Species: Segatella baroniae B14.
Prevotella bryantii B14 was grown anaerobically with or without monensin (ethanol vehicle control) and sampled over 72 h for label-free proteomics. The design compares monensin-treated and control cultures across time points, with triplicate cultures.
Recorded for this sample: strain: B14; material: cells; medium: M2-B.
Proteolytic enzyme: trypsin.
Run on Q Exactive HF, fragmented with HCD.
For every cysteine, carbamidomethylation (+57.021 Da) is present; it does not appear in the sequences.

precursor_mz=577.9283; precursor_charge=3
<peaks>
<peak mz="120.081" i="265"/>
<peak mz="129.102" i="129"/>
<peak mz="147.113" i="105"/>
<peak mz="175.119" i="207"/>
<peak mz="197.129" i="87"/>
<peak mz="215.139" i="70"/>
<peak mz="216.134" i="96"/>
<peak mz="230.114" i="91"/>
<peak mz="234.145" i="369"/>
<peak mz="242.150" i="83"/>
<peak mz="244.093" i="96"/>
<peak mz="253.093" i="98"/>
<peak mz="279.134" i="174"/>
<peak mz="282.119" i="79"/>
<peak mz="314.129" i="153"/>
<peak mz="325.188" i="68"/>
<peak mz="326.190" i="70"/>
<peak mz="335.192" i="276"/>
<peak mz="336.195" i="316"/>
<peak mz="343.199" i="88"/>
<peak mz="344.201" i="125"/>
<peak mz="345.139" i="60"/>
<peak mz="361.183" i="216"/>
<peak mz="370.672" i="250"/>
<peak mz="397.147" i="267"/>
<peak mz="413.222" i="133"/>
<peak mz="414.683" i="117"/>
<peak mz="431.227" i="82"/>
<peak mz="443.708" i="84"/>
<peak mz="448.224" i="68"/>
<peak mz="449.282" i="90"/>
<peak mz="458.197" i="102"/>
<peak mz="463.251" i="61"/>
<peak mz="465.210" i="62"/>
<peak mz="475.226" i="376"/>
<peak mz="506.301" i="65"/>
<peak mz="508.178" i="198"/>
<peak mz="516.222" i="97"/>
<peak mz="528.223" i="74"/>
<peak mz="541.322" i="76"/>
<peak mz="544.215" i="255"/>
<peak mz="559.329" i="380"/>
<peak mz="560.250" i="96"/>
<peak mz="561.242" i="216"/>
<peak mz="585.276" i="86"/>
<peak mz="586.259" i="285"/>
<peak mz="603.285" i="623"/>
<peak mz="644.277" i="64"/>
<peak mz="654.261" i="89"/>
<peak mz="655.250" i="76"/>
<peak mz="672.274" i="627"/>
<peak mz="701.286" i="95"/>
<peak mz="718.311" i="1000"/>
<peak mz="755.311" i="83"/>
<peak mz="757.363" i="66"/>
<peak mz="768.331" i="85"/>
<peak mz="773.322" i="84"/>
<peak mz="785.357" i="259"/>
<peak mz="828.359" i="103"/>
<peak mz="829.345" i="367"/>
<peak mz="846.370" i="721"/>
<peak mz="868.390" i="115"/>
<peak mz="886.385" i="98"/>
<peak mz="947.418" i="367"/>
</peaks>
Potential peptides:
#1 GSHDFQLTQDQNGER (confidence 99%)
Calculated monoisotopic mass: 1730.7608 Da
Precursor error: +1.3 ppm
Share of listed intensity explained: 68%
Backbone bonds with an ion: 11 of 14
Protein match: Orotidine 5'-phosphate decarboxylase (pyrF, D8DWV0)
Protein positions: 152-166
Protein's organism: Segatella baroniae
Order not fixed by the main ion series: G1-H3, G13-E14
Ions assigned:
<peaks>
<peak mz="120.081" i="265"/> "immonium F"
<peak mz="129.102" i="129"/> "?"
<peak mz="147.113" i="105"/> "?"
<peak mz="175.119" i="207"/> "y1"
<peak mz="197.129" i="87"/> "internal-LT-H2O"
<peak mz="215.139" i="70"/> "internal-LT"
<peak mz="216.134" i="96"/> "?"
<peak mz="230.114" i="91"/> "internal-TQ"
<peak mz="234.145" i="369"/> "?"
<peak mz="242.150" i="83"/> "internal-QL"
<peak mz="244.093" i="96"/> "internal-QD"
<peak mz="253.093" i="98"/> "internal-HD"
<peak mz="279.134" i="174"/> "?"
<peak mz="282.119" i="79"/> "b3"
<peak mz="314.129" i="153"/> "?"
<peak mz="325.188" i="68"/> "internal-QLT-H2O"
<peak mz="326.190" i="70"/> "?"
<peak mz="335.192" i="276"/> "?"
<peak mz="336.195" i="316"/> "?"
<peak mz="343.199" i="88"/> "internal-QLT"
<peak mz="344.201" i="125"/> "?"
<peak mz="345.139" i="60"/> "internal-TQD"
<peak mz="361.183" i="216"/> "y3"
<peak mz="370.672" i="250"/> "?"
<peak mz="397.147" i="267"/> "b4"
<peak mz="413.222" i="133"/> "?"
<peak mz="414.683" i="117"/> "y7-H2O++"
<peak mz="431.227" i="82"/> "?"
<peak mz="443.708" i="84"/> "b8++"
<peak mz="448.224" i="68"/> "?"
<peak mz="449.282" i="90"/> "?"
<peak mz="458.197" i="102"/> "y4-NH3"
<peak mz="463.251" i="61"/> "?"
<peak mz="465.210" i="62"/> "y8-H2O++"
<peak mz="475.226" i="376"/> "y4"
<peak mz="506.301" i="65"/> "?"
<peak mz="508.178" i="198"/> "?"
<peak mz="516.222" i="97"/> "a5"
<peak mz="528.223" i="74"/> "internal-HDFQ"
<peak mz="541.322" i="76"/> "?"
<peak mz="544.215" i="255"/> "b5"
<peak mz="559.329" i="380"/> "?"
<peak mz="560.250" i="96"/> "?"
<peak mz="561.242" i="216"/> "?"
<peak mz="585.276" i="86"/> "y5-H2O"
<peak mz="586.259" i="285"/> "y5-NH3"
<peak mz="603.285" i="623"/> "y5"
<peak mz="644.277" i="64"/> "a6"
<peak mz="654.261" i="89"/> "b6-H2O"
<peak mz="655.250" i="76"/> "b6-NH3"
<peak mz="672.274" i="627"/> "b6"
<peak mz="701.286" i="95"/> "y6-NH3"
<peak mz="718.311" i="1000"/> "y6"
<peak mz="755.311" i="83"/> "?"
<peak mz="757.363" i="66"/> "a7"
<peak mz="768.331" i="85"/> "b7-NH3"
<peak mz="773.322" i="84"/> "?"
<peak mz="785.357" i="259"/> "b7"
<peak mz="828.359" i="103"/> "y7-H2O"
<peak mz="829.345" i="367"/> "y7-NH3"
<peak mz="846.370" i="721"/> "y7"
<peak mz="868.390" i="115"/> "b8-H2O"
<peak mz="886.385" i="98"/> "?"
<peak mz="947.418" i="367"/> "y8"
</peaks>